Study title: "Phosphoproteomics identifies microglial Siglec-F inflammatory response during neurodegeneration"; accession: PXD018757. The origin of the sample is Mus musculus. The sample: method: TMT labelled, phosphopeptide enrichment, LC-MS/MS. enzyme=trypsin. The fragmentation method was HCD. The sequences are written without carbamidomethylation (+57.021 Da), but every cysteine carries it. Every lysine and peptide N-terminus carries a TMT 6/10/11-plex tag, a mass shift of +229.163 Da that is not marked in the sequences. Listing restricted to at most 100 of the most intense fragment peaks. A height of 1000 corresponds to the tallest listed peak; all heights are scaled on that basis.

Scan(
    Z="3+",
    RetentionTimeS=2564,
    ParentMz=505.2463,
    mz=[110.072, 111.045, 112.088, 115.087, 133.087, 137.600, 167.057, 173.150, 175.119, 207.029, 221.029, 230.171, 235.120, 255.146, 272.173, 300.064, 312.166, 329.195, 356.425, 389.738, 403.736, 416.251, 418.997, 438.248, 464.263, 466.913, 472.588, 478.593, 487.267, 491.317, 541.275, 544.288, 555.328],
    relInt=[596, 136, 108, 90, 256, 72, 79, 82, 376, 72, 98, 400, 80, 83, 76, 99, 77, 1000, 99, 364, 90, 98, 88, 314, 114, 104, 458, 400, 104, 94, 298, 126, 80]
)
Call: WRPHS[+79.9663]PDGPR 0.99
Modified residues: phosphorylation on S5
Molecular formula: C61[13C]4H98N20[15N]O19P
Theoretical neutral mass: 1512.7190 Da
Explained intensity: 64%
Backbone bonds with an ion: 6 of 9
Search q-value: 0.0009
Protein: GRB10-interacting GYF protein 2 (Gigyf2, Q6Y7W8)
Location: 233-242
Organism: Mus musculus
Measured neutral mass: 1512.717 Da
Assigned peaks:
y3: 329.20
immonium H: 110.07
p-H3PO4(3+): 472.59
tag ion: 230.17
y1: 175.12
b5-H3PO4(2+): 438.25
y5: 541.28
b7-H3PO4(2+): 544.29
immonium R-NH3: 112.09
b1: 416.25
b4(2+): 403.74
y2-NH3: 255.15
b2-NH3: 555.33
int(PH): 235.12
y3-NH3: 312.17
y2: 272.17